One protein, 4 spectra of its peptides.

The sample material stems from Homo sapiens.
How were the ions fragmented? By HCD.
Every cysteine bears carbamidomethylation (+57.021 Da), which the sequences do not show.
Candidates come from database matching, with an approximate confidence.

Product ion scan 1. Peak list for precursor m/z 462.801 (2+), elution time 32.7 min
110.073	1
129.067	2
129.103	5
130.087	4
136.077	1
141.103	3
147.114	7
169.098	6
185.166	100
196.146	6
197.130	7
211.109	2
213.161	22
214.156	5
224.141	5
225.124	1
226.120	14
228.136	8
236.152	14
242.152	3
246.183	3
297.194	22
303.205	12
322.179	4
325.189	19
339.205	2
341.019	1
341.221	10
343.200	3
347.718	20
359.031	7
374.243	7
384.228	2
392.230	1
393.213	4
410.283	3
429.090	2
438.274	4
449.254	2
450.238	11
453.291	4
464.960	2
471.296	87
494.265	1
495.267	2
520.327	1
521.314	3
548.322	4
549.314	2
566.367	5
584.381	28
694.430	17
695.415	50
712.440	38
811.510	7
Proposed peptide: LVQLPAGVK
Conf.: secure, 99%
Peak assignments: int(AG) 129.067, y(1)-H2O 129.103, y(1)-NH3 130.087, int(PA-CO) 141.103, y(1) 147.114, int(PA) 169.098, a(2) 185.166, b(2) 213.161, int(QL-CO) 214.156, int(PAG) 226.120, int(VQ) 228.136, y(5)^2+ 236.152, int(QL) 242.152, y(2) 246.183, y(3) 303.205, int(PAGV) 325.189, int(QLP) 339.205, b(3) 341.221, y(4) 374.243, int(VQLP) 438.274, y(5) 471.296, y(6) 584.381, y(7)-NH3 695.415, y(7) 712.440, y(8) 811.510

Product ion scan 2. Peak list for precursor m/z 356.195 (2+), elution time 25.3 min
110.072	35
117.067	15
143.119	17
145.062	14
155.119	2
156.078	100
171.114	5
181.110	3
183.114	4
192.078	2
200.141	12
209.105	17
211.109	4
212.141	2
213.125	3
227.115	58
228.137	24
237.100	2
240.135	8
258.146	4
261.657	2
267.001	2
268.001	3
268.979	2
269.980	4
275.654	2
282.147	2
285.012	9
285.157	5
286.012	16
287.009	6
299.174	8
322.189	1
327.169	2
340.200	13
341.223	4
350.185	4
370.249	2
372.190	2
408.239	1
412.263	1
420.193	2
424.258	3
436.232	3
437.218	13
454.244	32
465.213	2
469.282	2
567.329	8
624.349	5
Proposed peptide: SGLNIAH
Conf.: secure, 99%
Peak assignments: imm(H) 110.072, a(2) 117.067, int(GL-CO) 143.119, b(2) 145.062, y(1) 156.078, int(GL) 171.114, int(LN-CO) 200.141, y(2)-H2O 209.105, y(2) 227.115, int(LN) 228.137, b(3)-H2O 240.135, b(3) 258.146, y(5)-NH3^2+ 275.654, int(GLN) 285.157, int(NIA) 299.174, y(3)-H2O 322.189, y(3) 340.200, int(LNI) 341.223, b(4) 372.190, y(4)-H2O 436.232, y(4)-NH3 437.218, y(4) 454.244, y(5) 567.329, y(6) 624.349

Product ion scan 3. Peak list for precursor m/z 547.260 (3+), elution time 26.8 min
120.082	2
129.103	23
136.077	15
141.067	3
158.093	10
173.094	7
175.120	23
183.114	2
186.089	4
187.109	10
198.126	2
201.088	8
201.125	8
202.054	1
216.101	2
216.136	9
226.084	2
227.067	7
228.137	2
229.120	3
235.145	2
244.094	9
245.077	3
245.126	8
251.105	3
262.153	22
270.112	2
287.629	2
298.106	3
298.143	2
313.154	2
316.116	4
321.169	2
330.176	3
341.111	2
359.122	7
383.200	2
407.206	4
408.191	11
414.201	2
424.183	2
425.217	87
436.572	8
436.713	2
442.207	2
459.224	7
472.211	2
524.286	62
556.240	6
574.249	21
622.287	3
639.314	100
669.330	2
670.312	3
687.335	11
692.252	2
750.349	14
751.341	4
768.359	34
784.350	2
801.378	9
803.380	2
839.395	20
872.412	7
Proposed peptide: SKNEDLNAEDVYSR
Conf.: probable, 95%
Peak assignments: imm(Y) 136.077, y(1)-NH3 158.093, int(AE-CO) 173.094, y(1) 175.120, int(NA) 186.089, b(2)-H2O 198.126, int(AE) 201.088, int(DL-CO) 201.125, int(NE-CO) 216.101, b(2) 216.136, int(NE-H2O) 226.084, int(ED-H2O) 227.067, int(LN) 228.137, int(DL) 229.120, int(NE) 244.094, int(ED) 245.077, y(2)-NH3 245.126, int(YS) 251.105, y(2) 262.153, b(5)^2+ 287.629, int(AED-H2O) 298.106, b(3)-NH3 313.154, int(AED) 316.116, b(3) 330.176, int(NED-H2O) 341.111, int(NED) 359.122, y(3)-H2O 407.206, y(3)-NH3 408.191, int(DLNA) 414.201, y(3) 425.217, b(8)^2+ 436.713, b(4) 459.224, int(NEDL) 472.211, y(4) 524.286, b(5)-H2O 556.240, b(5) 574.249, y(5)-NH3 622.287, y(5) 639.314, b(6)-H2O 669.330, b(6)-NH3 670.312, b(6) 687.335, y(6)-H2O 750.349, y(6) 768.359, b(7)-NH3 784.350, b(7) 801.378, y(7) 839.395, b(8) 872.412

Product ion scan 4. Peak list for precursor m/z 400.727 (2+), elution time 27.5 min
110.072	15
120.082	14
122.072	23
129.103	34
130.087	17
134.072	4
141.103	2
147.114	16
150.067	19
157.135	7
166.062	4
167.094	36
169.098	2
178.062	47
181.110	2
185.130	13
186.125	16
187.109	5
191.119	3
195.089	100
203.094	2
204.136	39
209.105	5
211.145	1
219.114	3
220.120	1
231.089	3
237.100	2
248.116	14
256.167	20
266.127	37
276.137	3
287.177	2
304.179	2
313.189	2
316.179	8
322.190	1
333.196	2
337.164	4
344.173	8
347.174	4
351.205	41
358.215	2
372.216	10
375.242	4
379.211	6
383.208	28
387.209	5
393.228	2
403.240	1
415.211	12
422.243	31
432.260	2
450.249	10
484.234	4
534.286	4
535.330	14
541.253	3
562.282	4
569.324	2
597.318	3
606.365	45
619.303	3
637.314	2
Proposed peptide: GHAIAFGK
Conf.: secure, 99%
Peak assignments: imm(H) 110.072, imm(F) 120.082, y(1)-H2O 129.103, y(1)-NH3 130.087, y(1) 147.114, int(AI-CO) 157.135, a(2) 167.094, int(HA-CO) 181.110, int(AI) 185.130, y(2)-H2O 186.125, y(2)-NH3 187.109, int(AF-CO) 191.119, b(2) 195.089, y(2) 204.136, int(HA) 209.105, int(AF) 219.114, b(3)-H2O 248.116, int(AIA) 256.167, b(3) 266.127, int(AFG) 276.137, int(HAI) 322.190, y(3)-H2O 333.196, y(3) 351.205, y(7)^2+ 372.216, b(4) 379.211, int(HAIA) 393.228, int(AIAF) 403.240, y(4) 422.243, b(5) 450.249, y(5) 535.330, a(6) 569.324, b(6) 597.318, y(6) 606.365

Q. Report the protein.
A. Lanosterol 14-alpha demethylase (CYP51A1, Q16850).

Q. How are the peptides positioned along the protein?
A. LVQLPAGVK (57-65), GHAIAFGK (78-85), SKNEDLNAEDVYSR (126-139), SGLNIAH (167-173).

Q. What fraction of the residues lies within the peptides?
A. Together they cover 38 out of 509 residues (7%).